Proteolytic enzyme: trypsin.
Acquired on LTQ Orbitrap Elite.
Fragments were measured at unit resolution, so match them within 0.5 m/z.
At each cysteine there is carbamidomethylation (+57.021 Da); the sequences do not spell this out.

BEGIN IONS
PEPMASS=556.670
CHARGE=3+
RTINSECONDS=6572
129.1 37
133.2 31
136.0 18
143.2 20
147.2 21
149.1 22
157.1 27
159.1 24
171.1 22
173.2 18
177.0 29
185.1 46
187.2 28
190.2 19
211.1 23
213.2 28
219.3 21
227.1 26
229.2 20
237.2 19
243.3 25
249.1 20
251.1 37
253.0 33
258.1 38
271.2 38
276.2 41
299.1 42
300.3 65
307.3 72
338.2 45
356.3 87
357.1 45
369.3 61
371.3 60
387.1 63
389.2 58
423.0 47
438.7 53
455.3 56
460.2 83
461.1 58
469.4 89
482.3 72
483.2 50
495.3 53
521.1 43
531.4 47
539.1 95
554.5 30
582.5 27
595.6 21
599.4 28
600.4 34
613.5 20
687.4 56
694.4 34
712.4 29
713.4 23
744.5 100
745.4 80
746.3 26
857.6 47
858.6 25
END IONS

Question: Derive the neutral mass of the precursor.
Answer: The expression (m/z − 1.00728) × 3 evaluates to 1666.988 Da.

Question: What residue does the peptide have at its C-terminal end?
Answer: That is lysine (K).

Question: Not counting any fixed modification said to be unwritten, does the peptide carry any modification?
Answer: No, there is none to report.

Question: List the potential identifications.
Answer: VSLADLIVLGGVAAIEK, secure, 99%

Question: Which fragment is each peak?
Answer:
mz,ion
147.2,y_1
187.2,b_2
276.2,y_2
300.3,b_3
371.3,b_4
389.2,y_3
460.2,y_4
531.4,y_5
599.4,b_6
687.4,y_7
712.4,b_7
744.5,y_8
857.6,y_9
858.6,y_9 13C

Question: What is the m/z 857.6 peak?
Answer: mz=857.6; ion=y_9; description=the last 9 residues (LGGVAAIEK), charge 1+

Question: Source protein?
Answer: Catalase-peroxidase (FOXG_17180, A0A0J9WCD4), residues 383 to 399; it is shared, with other genes numbering 1.